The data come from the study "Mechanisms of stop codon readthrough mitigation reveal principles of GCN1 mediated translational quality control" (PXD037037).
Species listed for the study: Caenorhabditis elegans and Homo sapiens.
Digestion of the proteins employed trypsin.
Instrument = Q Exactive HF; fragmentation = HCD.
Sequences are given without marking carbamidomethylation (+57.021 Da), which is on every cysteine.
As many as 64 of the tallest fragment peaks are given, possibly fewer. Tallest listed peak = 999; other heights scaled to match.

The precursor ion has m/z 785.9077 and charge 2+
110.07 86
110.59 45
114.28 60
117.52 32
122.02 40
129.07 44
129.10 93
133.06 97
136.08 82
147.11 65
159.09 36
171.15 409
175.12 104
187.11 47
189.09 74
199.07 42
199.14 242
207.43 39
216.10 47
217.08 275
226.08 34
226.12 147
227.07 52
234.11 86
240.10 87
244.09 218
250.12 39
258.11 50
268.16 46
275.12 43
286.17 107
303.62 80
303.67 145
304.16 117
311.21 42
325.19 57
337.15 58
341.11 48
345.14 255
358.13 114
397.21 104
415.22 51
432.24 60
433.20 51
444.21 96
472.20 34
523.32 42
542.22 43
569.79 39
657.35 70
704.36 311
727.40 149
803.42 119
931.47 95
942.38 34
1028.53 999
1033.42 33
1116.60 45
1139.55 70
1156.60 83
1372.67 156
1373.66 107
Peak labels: 175.12 [y(1)]; 304.16 [y(2)]; 433.20 [y(3)]; 704.36 [y(6)]; 803.42 [y(7)]; 931.47 [y(8)]; 1028.53 [y(9)]; 1156.60 [y(10)]; 1372.67 [y(12)]; 199.14 [b(2)]; 286.17 [b(3)]; 415.22 [b(4)]; 1139.55 [y(10)-NH3]; 569.79 [y(10)-H2O^2]; 268.16 [b(3)-H2O]; 397.21 [b(4)-H2O]; 171.15 [a(2)]; 187.11 [internal VS]; 189.09 [internal SE-CO]; 199.07 [internal SE-H2O]; 217.08 [internal SE]; 226.12 [internal QP]; 240.10 [internal EQ-H2O]; 258.11 [internal EQ]; 325.19 [internal PQV]; 345.14 [internal SEQ]; 444.21 [internal VSEQ]
Assignment: VVSEQPQVGTLEER
Estimated confidence: confident
Modified residues: none
Formula: C66H111N19O25
Error: +0.6 ppm
Share of listed intensity explained: 64%
Backbone bonds with an ion: 10 of 13
Precursor neutral mass: 1569.801 Da
Order taken from the database: G9-L11